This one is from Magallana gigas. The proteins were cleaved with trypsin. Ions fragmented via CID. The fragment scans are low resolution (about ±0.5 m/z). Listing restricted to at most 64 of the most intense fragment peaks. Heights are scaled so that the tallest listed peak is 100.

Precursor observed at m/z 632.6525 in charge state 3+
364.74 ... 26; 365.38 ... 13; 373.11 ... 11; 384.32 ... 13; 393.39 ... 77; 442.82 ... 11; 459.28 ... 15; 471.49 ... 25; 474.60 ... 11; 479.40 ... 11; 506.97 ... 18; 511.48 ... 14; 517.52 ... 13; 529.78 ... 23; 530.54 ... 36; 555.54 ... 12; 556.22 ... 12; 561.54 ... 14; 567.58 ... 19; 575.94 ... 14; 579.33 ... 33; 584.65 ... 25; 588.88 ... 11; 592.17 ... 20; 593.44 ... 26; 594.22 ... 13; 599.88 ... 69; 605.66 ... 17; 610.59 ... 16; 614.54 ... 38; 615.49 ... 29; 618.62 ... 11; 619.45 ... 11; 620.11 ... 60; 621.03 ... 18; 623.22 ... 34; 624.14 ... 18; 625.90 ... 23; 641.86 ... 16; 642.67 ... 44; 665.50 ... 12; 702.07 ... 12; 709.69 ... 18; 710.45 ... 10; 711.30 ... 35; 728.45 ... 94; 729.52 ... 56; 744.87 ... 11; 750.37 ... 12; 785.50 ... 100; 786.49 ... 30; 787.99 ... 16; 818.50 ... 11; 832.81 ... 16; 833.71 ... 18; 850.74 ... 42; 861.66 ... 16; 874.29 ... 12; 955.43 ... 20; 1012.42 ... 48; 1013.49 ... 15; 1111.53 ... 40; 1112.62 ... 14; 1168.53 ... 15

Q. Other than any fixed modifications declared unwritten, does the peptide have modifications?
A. None to report.

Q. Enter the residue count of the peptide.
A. The peptide is 19 residues long.

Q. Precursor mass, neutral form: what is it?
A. It is 1894.936 Da, since (m/z − 1.00728) × 3 gives that value.

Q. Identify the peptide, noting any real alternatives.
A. VPGPGAYSPEGVGPTAHFR
Assignment confidence: 0.99

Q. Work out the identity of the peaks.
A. 459.28 = y_3; 530.54 = y_4; 728.45 = y_6; 785.50 = y_7; 393.39 = y_7^2; 442.82 = y_8^2; 471.49 = y_9^2; 584.65 = y_11^2; 709.69 = y_13^2; 744.87 = y_14^2; 850.74 = y_17^2; 567.58 = y_17^3; 599.88 = y_18^3; 479.40 = b_6; 955.43 = b_10; 1012.42 = b_11; 506.97 = b_11^2; 1111.53 = b_12; 1168.53 = b_13; 787.99 = b_17^2; 861.66 = b_18^2; 786.49 = y_7 iso1; 1013.49 = b_11 iso1; 1112.62 = b_12 iso1

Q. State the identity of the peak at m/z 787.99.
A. m/z 787.99 corresponds to b_17^2, i.e. the first 17 residues (VPGPGAYSPEGVGPTAH), charge 2+.

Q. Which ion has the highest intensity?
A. Assignment for m/z 785.50: y_7, i.e. the last 7 residues (GPTAHFR), charge 1+.

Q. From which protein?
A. Outer dense fiber protein 3 (CGI_10008688, K1PSE7), residues 96 to 114 (not unique: other genes encoding it, 1).